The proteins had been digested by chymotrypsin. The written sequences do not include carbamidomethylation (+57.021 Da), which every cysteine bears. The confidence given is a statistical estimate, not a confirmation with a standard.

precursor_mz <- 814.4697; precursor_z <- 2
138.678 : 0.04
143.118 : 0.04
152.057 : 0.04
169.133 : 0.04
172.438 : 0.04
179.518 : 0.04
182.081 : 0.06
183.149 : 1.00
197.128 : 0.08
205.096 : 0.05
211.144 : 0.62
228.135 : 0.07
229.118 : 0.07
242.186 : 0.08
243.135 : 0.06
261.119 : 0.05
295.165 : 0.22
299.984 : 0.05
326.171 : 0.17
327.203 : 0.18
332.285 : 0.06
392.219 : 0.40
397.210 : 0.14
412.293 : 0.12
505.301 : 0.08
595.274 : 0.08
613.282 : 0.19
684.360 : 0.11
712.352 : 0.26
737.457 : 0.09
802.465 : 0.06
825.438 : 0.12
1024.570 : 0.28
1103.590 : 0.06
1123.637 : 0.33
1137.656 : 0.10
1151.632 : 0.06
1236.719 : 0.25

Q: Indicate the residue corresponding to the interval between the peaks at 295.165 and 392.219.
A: For a gap of 97.054, the match is proline (P), with residue mass 97.053.

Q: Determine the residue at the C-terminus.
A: Y, that is, tyrosine.

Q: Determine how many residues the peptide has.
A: Residues: 15.

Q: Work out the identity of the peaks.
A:
182.081,y1 +Y
295.165,y2 +I
392.219,y3 +P
505.301,y4 +L
242.186,b2 +LK
412.293,b4 +AV
737.457,b7 +PVE
1024.570,b10 +ASE
1123.637,b11 +V
1236.719,b12 +L
326.171,int(PVE)
397.210,int(PVEA)
613.282,int(PVEASE)

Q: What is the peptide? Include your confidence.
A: LKAVPVEASEVLPIY
Confidence: 99%
Other contenders: none found

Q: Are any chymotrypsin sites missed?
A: The number of missed sites is 1: after L1.